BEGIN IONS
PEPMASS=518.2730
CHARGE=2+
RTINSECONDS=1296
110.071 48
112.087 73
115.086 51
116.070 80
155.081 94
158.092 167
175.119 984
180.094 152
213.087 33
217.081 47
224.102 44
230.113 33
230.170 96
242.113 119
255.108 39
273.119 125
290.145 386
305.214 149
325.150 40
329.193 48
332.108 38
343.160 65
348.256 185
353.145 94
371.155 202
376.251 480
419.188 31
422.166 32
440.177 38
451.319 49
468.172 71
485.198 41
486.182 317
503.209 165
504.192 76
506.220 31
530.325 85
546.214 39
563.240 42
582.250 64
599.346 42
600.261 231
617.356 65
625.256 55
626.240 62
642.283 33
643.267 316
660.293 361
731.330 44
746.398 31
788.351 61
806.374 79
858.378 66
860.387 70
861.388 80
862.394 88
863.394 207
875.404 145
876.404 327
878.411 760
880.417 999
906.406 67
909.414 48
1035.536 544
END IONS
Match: (+304.21)-APGSEDR
Probability: 99%
Molecular formula: C36[13C]7H71N11[15N]2O16; Theoretical neutral mass: 1034.5317 Da; Precursor mass error: -0.3 ppm; Share of listed intensity explained: 50%; Bonds covered: 6 of 6; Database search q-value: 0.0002; Protein match: Microtubule-associated protein 1A (Map1a, Q9QYR6); Residues the ladder does not order: none
Fragment assignments: 175.12 y1+, 1035.54 p+, 376.25 b1+, 290.15 y2+, 660.29 y6+, 486.18 internal PGSED, 643.27 y6-NH3+, 371.16 internal PGSE, 348.26 a1+, 158.09 y1-NH3+, 305.21 tag ion, 273.12 y2-NH3+, 242.11 internal PGS, 530.33 b3+, 112.09 immonium R-NH3, 617.36 b4+, 224.10 internal PGS-H2O, 563.24 y5+, 599.35 b4-H2O+, 546.21 y5-NH3+, 332.11 internal SED, 642.28 y6-H2O+, 746.40 b5+, 419.19 y3+, 506.22 y4+

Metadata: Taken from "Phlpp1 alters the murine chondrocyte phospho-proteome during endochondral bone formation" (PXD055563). Taxon: Mus musculus. The sample: material: chondrocytes; extract: total protein (unenriched); fraction: 11. Proteolytic enzyme: trypsin. Measured on Orbitrap Fusion Lumos.